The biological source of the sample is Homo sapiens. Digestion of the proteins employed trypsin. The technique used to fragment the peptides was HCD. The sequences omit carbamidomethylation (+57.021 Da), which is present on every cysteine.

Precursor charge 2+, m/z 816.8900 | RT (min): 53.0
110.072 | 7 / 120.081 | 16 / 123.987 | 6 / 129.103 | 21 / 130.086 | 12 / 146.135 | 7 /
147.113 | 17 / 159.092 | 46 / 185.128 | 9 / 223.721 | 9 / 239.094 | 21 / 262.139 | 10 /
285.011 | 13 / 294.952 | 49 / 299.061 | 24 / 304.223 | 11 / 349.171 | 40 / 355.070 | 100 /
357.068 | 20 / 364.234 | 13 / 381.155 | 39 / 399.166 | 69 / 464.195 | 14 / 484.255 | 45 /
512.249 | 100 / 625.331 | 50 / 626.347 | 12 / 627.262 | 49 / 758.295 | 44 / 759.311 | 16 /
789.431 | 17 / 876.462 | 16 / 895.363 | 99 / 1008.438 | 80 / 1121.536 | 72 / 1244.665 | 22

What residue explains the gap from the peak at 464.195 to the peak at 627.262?
Spacing 163.067 -> tyrosine (Y), residue mass 163.063.

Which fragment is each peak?
147.113 → y1
262.139 → y2
349.171 → y3
464.195 → y4
627.262 → y5
758.295 → y6
895.363 → y7
1008.438 → y8
1121.536 → y9
399.166 → b3
512.249 → b4
625.331 → b5
129.103 → y1-H2O
130.086 → y1-NH3
381.155 → b3-H2O
484.255 → a4
364.234 → int. LLH
110.072 → imm(H)
159.092 → imm(W)

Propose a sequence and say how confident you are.
[-17.0265]-QTWLLLHMYDSDK
Confidence in the match: 0.99

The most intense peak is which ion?
The ion b4 gives the peak at m/z 512.249; it corresponds to the first 4 residues (QTWL), charge 1+.